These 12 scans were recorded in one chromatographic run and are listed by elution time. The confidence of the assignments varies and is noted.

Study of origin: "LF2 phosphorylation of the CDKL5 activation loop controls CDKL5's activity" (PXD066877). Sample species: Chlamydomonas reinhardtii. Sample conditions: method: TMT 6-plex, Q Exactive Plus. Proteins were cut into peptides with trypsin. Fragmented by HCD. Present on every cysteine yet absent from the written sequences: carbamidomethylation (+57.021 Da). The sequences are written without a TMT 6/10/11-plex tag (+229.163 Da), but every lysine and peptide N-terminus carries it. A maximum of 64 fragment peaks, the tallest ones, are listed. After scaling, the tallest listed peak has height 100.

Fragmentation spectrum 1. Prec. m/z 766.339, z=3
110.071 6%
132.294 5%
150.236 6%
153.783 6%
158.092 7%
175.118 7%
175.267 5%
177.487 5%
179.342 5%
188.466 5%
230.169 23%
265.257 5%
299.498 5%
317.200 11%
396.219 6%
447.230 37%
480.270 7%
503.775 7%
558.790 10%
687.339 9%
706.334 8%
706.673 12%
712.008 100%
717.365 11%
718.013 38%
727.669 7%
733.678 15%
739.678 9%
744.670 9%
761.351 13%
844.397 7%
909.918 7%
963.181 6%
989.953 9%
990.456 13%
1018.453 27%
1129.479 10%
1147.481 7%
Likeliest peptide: SPM[Oxidation]RQS[Phospho]HEGAEAGGEGAGSR at M+1
Reliability: favoured, 80%
Runners-up: S[Phospho]PM[Oxidation]RQSHEGAEAGGEGAGSR at M+1 - outside chance, 10%
Localization is not certain.
Neutral mass: 2295.995 Da (M+1 peak)
Ion assignments under the best match:
110.07	imm. H
158.09	y1-NH3
175.12	y1
230.17	cleaved tag
317.20	b1
447.23	y5
744.67	p-CH4SO+++
761.35	y9
1018.45	y12
1129.48	y13-H2O

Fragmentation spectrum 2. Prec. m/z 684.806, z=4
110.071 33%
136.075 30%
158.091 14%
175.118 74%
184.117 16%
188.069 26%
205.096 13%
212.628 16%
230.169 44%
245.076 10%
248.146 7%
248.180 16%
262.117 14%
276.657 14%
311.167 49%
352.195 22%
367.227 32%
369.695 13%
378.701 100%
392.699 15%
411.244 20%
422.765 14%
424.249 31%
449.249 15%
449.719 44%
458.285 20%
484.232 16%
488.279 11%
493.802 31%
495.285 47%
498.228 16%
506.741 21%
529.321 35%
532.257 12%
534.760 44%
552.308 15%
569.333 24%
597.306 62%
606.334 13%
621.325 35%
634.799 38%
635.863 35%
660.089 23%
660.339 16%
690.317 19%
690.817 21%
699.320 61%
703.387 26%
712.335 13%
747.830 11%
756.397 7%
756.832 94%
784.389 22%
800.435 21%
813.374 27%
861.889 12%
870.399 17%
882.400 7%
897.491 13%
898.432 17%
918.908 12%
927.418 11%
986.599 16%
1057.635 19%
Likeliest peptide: HGAGS[Phospho]YNNLDEAEAREDGEHVR at M+1
Reliability: secure, 99%
Neutral mass: 2735.195 Da (M+1 peak)
Ion assignments:
110.07	imm. H
136.08	imm. Y
158.09	y1-NH3
175.12	y1
184.12	b1++
212.63	b2++
230.17	cleaved tag
245.08	int DE
248.15	b3++
276.66	b4++
311.17	b5-H3PO4++
367.23	b1
392.70	b6-H3PO4++
411.24	y3
424.25	b2
449.72	b7-H3PO4++
495.29	b3
506.74	b8-H3PO4++
534.76	y9++
552.31	b4
597.31	y5
621.33	b5-H3PO4
634.80	y11++
690.32	y12-H2O++
690.82	y12-H2O++ M+1
699.32	y12++
712.34	y6
747.83	y13-H2O++
756.83	y13++
784.39	b6-H3PO4
813.37	y14++
861.89	y15-NH3++
870.40	y15++
898.43	b7-H3PO4
918.91	y16-NH3++
927.42	y16++

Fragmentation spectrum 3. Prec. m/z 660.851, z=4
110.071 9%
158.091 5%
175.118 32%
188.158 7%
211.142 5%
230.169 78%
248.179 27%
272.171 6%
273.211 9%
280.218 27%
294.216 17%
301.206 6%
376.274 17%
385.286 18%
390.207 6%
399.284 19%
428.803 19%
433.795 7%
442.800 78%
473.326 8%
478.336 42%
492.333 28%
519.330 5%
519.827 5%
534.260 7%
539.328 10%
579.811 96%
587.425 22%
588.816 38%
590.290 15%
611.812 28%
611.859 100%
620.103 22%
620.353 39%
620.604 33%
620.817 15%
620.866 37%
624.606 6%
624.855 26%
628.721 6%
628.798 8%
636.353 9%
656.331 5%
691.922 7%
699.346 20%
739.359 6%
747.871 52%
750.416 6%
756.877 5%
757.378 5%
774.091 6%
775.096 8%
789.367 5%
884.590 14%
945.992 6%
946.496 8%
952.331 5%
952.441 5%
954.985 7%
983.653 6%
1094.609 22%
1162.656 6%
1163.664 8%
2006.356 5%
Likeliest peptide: KPISVPSGASPM[Oxidation]VRGS[Phospho]GSGTGR at M+1
Reliability: uncertain, 50%
Runners-up: KPISVPSGAS[Phospho]PM[Oxidation]VRGSGSGTGR at M+1 - outside chance, 25%; KPISVPS[Phospho]GASPM[Oxidation]VRGSGSGTGR at M+1 - outside chance, 10%
Localization is not certain.
Neutral mass: 2639.375 Da (M+1 peak)
Ion assignments under the best match:
158.09	y1-NH3
175.12	y1
230.17	cleaved tag
294.22	b1++
390.21	y4
399.28	b3++
433.80	b4-H2O++
442.80	b4++
492.33	b5++
534.26	y6
587.43	b1
691.92	b10++
884.59	b4
983.65	b5

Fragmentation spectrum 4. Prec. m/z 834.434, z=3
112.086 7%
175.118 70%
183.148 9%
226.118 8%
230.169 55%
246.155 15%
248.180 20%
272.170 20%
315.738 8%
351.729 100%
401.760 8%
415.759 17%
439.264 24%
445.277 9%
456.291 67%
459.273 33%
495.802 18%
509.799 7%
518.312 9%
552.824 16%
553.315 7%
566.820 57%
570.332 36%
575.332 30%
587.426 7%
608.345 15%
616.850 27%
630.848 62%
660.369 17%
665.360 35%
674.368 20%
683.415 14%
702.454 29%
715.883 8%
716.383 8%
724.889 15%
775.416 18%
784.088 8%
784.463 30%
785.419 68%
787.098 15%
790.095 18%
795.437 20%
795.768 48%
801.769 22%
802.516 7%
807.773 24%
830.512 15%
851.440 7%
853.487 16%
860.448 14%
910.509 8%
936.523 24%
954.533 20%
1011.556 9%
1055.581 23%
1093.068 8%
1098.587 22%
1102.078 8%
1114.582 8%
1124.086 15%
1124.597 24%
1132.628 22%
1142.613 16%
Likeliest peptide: KDGASTNQSTTS[Phospho]TLNPLAR at M+1
Reliability: probable, 90%
Runners-up: KDGASTNQSTTST[Phospho]LNPLAR at M+1 - outside chance, 5%
Localization is not certain.
Neutral mass: 2500.280 Da (M+1 peak)
Ion assignments under the best match:
112.09	imm. R-NH3
175.12	y1
230.17	cleaved tag
246.16	y2
351.73	b2++
415.76	b4++
439.26	y4-NH3
456.29	y4
459.27	b5++
509.80	b6++
566.82	b7++
570.33	y5
587.43	b1
630.85	b8++
665.36	b9-H2O++
674.37	b9++
683.42	y6
702.45	b2
715.88	b10-H2O++
716.38	b10-H2O++ M+1
724.89	b10++
775.42	b11++
784.46	y7
802.52	a4
830.51	b4
853.49	y8-H3PO4
860.45	b13-H3PO4++
954.53	y9-H3PO4
1055.58	y10-H3PO4
1132.63	b7
1142.61	y11-H3PO4

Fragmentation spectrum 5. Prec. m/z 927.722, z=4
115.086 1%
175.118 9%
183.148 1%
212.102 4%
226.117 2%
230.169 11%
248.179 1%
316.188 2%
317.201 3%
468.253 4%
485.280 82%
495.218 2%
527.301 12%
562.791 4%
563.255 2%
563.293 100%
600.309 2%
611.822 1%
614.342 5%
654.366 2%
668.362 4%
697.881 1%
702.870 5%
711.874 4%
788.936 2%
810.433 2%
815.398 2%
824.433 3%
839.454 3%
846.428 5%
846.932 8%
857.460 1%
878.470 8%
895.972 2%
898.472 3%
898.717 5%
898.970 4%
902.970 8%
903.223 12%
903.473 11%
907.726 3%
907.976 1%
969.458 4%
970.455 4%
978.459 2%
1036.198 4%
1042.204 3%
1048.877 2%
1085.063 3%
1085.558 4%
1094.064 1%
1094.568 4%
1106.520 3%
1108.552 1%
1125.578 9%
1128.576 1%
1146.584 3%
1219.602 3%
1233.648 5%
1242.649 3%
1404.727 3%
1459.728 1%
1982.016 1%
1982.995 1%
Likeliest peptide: SSARPGAGPDPLSPQSS[Phospho]TQKLQYNTDPNVR at M+1
Reliability: uncertain, 55%
Runners-up: SSARPGAGPDPLSPQS[Phospho]STQKLQYNTDPNVR at M+1 - outside chance, 25%; SSARPGAGPDPLSPQSST[Phospho]QKLQYNTDPNVR at M+1 - outside chance, 10%; SSARPGAGPDPLS[Phospho]PQSSTQKLQYNTDPNVR at M+1 - outside chance, 5%
Localization is not certain.
Neutral mass: 3706.859 Da (M+1 peak)
Ion assignments under the best match:
175.12	y1
212.10	int PN
226.12	int PQ
230.17	cleaved tag
316.19	b4++
317.20	b1
468.25	y4-NH3
485.28	y4
495.22	int PGAGPD
563.29	b10++
600.31	y5
611.82	b11++
614.34	b4-NH3
668.36	b12++
702.87	b13-H2O++
711.87	b13++
788.94	y11++
815.40	y7
824.43	b15++
839.45	b7-NH3
902.97	p-H3PO4++++
903.22	p-H3PO4++++ M+1
903.47	p-H3PO4++++ M+2
978.46	y8
1094.06	y17-H3PO4++
1094.57	y17-H3PO4++ M+1
1106.52	y9
1108.55	b10-NH3
1125.58	b10
1219.60	y10
1242.65	y20-H3PO4++
1404.73	b13-H2O

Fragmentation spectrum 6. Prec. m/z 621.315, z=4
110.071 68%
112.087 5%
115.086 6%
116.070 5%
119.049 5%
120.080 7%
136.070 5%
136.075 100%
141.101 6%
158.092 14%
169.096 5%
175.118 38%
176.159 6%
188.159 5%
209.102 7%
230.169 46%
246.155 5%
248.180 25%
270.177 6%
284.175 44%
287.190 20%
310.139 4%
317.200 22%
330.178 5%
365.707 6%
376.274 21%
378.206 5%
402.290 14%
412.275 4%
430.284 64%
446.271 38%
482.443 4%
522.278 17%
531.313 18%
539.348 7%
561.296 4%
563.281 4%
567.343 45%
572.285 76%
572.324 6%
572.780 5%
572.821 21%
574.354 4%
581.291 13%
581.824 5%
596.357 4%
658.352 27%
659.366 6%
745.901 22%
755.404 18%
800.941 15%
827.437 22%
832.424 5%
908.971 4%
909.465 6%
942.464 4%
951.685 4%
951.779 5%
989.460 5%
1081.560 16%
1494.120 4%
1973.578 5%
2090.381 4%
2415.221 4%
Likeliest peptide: SIHYYALS[Phospho]RPGTAPPDVTAR at M+1
Reliability: probable, 85%
Neutral mass: 2481.231 Da (M+1 peak)
Ion assignments:
110.07	imm. H
112.09	imm. R-NH3
136.08	imm. Y
141.10	int AP-CO
158.09	y1-NH3
169.10	int AP
175.12	y1
230.17	cleaved tag
246.16	y2
284.18	b3++
310.14	int PPD
317.20	b1
330.18	y3-NH3
365.71	b4++
378.21	y7++
402.29	a2
412.28	b2-H2O
430.28	b2
446.27	y4
539.35	a3
561.30	y5
567.34	b3
581.29	int PPDVTA
658.35	y6
745.90	y15-H3PO4++
755.40	y7
827.44	y16-H3PO4++
908.97	y17-H3PO4++
909.47	y17-H3PO4++ M+1
1081.56	y11

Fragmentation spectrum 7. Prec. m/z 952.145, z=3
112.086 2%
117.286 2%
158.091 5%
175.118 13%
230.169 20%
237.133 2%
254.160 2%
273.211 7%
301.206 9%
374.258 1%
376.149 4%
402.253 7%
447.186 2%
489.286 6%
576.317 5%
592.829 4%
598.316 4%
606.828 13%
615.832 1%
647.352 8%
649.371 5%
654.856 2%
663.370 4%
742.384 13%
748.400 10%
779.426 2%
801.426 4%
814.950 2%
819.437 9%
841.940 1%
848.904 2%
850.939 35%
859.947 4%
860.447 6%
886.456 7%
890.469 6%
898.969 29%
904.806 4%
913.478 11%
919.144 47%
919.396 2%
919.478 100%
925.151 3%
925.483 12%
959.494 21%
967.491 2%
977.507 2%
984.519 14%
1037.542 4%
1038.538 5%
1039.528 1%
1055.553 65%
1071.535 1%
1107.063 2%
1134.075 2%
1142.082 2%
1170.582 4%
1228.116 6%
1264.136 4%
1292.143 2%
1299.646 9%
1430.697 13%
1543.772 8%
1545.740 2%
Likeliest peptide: ATSSATAAS[Phospho]PRLPYDAPGSAGAAQGLR at M+1
Reliability: secure, 99%
Neutral mass: 2853.413 Da (M+1 peak)
Ion assignments:
112.09	imm. R-NH3
158.09	y1-NH3
175.12	y1
230.17	cleaved tag
254.16	int PR
273.21	a1
301.21	b1
374.26	a2
376.15	int PYD
402.25	b2
447.19	int PYDA
489.29	b3
576.32	b4
606.83	b11-H3PO4++
647.35	b5
663.37	b12-H3PO4++
742.38	int PRLPYD
748.40	b6
801.43	b7-H2O
819.44	b7
850.94	b15-H3PO4++
886.46	b16-H3PO4++
890.47	b8
898.97	y18++
919.14	p-H3PO4+++
919.48	p-H3PO4+++ M+1
959.49	b9-H3PO4
967.49	y11-NH3
984.52	y11
1037.54	y12-H2O
1038.54	y12-H2O M+1
1055.55	y12
1134.08	y24-H3PO4++
1142.08	b23-H3PO4++
1170.58	y13
1228.12	y26-H3PO4++
1430.70	y15
1543.77	y16

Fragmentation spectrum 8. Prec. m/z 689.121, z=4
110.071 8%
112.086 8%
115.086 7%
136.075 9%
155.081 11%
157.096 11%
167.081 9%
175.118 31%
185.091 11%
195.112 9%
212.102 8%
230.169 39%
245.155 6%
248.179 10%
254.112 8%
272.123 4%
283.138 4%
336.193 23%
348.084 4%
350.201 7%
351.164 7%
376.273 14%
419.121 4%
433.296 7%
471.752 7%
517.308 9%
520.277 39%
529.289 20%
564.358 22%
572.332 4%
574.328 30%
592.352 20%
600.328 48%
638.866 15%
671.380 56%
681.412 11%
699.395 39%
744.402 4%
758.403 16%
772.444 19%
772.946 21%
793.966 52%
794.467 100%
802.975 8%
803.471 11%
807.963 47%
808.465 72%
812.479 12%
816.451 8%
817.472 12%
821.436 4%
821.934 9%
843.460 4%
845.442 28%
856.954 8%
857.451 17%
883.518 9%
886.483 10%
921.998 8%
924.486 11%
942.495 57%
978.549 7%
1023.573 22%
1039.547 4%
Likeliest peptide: GGGGAAVLAAS[Phospho]PRLPGAPPSSPGGALTR at M+2
Reliability: secure, 99%
Neutral mass: 2752.455 Da (M+2 peak)
Ion assignments:
112.09	imm. R-NH3
155.08	int PG
157.10	int PS-CO
167.08	int PS-H2O
175.12	y1
185.09	int PS
195.11	int PP
212.10	int PGG
230.17	cleaved tag
254.11	int PSS-H2O
272.12	int PSS
283.14	int PGGA
336.19	y7++
471.75	y10++
517.31	y5
520.28	y11++
529.29	b5
572.33	a6
574.33	y6
592.35	int PRLPGA
600.33	b6
638.87	b13-H3PO4++
671.38	y7
699.40	b7
744.40	b14++
772.44	b16-H3PO4++
772.95	b16-H3PO4++ M+1
794.47	b8-H2O
807.96	b17-H3PO4++
808.47	b17-H3PO4++ M+1
812.48	b8
821.44	b16++
821.93	b16++ M+1
845.44	y9
856.95	b17++
857.45	b17++ M+1
883.52	b9
924.49	y10-H2O
942.50	y10
1023.57	b11-H3PO4
1039.55	y11

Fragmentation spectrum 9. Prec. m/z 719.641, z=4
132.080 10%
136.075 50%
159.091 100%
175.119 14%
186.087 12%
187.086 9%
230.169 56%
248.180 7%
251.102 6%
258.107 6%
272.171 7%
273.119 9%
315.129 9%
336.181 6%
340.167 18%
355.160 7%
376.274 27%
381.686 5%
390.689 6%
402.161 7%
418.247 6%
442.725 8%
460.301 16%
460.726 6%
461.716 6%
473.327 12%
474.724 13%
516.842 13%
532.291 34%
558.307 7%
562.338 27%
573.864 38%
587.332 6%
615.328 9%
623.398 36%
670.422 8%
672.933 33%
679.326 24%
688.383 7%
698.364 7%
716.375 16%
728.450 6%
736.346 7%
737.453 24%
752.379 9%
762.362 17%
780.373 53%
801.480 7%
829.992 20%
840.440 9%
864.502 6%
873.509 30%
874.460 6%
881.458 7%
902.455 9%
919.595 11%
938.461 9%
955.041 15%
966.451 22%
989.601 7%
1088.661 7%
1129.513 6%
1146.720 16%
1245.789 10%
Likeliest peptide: STNM[Oxidation]TWYSGQEVVNLKGEK at M+1
Reliability: secure, 99%
Neutral mass: 2874.535 Da (M+1 peak)
Ion assignments:
136.08	imm. Y
159.09	imm. W
186.09	int GQ
230.17	cleaved tag
251.10	int YS
258.11	int QE
273.12	int SGQ
315.13	int GQE
376.27	y1
402.16	int SGQE
418.25	b2
460.30	y4++
516.84	y5++
532.29	b3
562.34	y3
573.86	y6++
615.33	b4-CH4SO
623.40	y7++
672.93	y8++
679.33	b4
716.38	b5-CH4SO
728.45	y9-H2O++
737.45	y9++
752.38	a5
762.36	b5-H2O
780.37	b5
801.48	y10++
829.99	y11++
864.50	y12-H2O++
873.51	y12++
902.46	b6-CH4SO
919.60	y4
938.46	a6
955.04	y13++
966.45	b6
1129.51	b7
1146.72	y6
1245.79	y7

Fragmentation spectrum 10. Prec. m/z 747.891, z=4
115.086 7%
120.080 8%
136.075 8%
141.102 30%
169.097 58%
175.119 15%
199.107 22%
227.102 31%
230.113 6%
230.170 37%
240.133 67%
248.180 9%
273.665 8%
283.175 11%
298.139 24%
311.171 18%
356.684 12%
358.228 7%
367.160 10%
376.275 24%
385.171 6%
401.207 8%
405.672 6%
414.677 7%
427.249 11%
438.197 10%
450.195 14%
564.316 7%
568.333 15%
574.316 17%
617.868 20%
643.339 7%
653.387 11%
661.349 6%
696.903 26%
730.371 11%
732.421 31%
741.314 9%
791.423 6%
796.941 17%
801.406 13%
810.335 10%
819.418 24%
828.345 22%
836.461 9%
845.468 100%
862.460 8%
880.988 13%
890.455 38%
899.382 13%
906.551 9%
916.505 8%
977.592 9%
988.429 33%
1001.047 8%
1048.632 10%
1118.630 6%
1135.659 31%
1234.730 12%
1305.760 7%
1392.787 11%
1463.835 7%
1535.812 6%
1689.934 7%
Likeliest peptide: GAS[Phospho]FSSAAPAAAPEASAVSAASSSLRK at M+1
Reliability: secure, 98%
Neutral mass: 2987.535 Da (M+1 peak)
Ion assignments:
120.08	imm. F
141.10	int AP-CO
169.10	int AP
199.11	int PE-CO
227.10	int PE
230.11	int SAA
230.17	cleaved tag
240.13	int AAP
298.14	int APE
311.17	int AAPA
358.23	b2
376.28	y1
385.17	int PEAS
427.25	b3-H3PO4
568.33	y9++
574.32	b4-H3PO4
617.87	y10++
653.39	y11++
661.35	b5-H3PO4
696.90	y12++
732.42	y13++
741.31	b5-H2O
796.94	y14++
819.42	b7-H3PO4
828.35	b6-H2O
836.46	y15-H2O++
845.47	y15++
880.99	y16++
890.46	b8-H3PO4
899.38	b7-H2O
906.55	y6
916.51	y17++
977.59	y7
988.43	b8
1048.63	y8
1118.63	y9-NH3
1135.66	y9
1234.73	y10
1305.76	y11
1392.79	y12
1463.84	y13
1689.93	y15

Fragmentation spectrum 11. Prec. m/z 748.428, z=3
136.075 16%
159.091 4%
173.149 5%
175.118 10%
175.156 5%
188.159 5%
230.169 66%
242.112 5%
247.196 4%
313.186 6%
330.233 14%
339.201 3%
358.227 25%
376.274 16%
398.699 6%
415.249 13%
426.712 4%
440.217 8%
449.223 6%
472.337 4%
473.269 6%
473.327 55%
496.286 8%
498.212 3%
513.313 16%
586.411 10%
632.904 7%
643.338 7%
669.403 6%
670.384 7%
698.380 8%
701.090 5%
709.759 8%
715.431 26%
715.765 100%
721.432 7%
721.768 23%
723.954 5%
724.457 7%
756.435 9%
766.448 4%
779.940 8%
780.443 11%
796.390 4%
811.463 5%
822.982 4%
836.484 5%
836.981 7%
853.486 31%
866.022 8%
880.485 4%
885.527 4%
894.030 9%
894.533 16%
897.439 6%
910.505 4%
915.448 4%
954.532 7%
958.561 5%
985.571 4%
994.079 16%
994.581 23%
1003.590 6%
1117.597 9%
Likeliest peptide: QGPWLS[Phospho]GTYKLPK at M+1
Reliability: probable, 95%
Neutral mass: 2242.262 Da (M+1 peak)
Ion assignments:
136.08	imm. Y
159.09	imm. W
230.17	cleaved tag
330.23	a1
358.23	b1
376.27	y1
415.25	b2
472.34	y4++
473.33	y2
586.41	y3
632.90	y7++
670.38	a4
698.38	b4
715.43	p-H3PO4+++
715.77	p-H3PO4+++ M+1
723.95	y9-H3PO4++
724.46	y9-H3PO4++ M+1
779.94	b10-H3PO4++
780.44	b10-H3PO4++ M+1
811.46	b5
836.48	b11-H3PO4++
836.98	b11-H3PO4++ M+1
880.49	b6-H3PO4
894.03	y12-H3PO4++
894.53	y12-H3PO4++ M+1

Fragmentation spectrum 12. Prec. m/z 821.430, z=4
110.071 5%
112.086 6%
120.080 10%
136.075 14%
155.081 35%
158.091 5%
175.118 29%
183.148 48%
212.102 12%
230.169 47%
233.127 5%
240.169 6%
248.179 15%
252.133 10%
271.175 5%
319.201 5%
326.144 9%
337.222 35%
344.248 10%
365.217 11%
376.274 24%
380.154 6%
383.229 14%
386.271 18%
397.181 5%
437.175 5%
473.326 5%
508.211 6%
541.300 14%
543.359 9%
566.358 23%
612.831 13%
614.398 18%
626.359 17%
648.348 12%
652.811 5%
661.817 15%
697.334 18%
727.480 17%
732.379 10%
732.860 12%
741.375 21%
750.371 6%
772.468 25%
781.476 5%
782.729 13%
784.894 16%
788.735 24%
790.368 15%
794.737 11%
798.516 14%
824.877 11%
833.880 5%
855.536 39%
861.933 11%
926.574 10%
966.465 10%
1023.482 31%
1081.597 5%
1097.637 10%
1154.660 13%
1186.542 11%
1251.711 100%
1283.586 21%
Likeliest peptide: RPT[Phospho]AEVGTGSGAADSPGPIPGGNAGALAAALLR at M+1
Reliability: uncertain, 55%
Runners-up: RPTAEVGT[Phospho]GSGAADSPGPIPGGNAGALAAALLR at M+1 - outside chance, 20%; RPTAEVGTGS[Phospho]GAADSPGPIPGGNAGALAAALLR at M+1 - outside chance, 20%
Localization is not certain.
Neutral mass: 3281.691 Da (M+1 peak)
Ion assignments under the best match:
112.09	imm. R-NH3
155.08	int PG
158.09	y1-NH3
175.12	y1
212.10	int PGG
230.17	cleaved tag
252.13	int PGP
271.18	y2-NH3
319.20	b4-H3PO4++
326.14	int PGGN
365.22	int PGPI
386.27	b1
397.18	int PGGNA
543.36	y5
566.36	b3-H3PO4
612.83	b11-H3PO4++
614.40	y6
626.36	y14++
648.35	b12-H3PO4++
652.81	b11-H2O++
661.82	b11++
697.33	b12++
727.48	y7
741.38	b14-H3PO4++
784.89	b15-H3PO4++
790.37	b14++
798.52	y8
824.88	b15-H2O++
833.88	b15++
855.54	y9
861.93	b17-H3PO4++
926.57	y10
1097.64	y12
1154.66	y13
1251.71	y14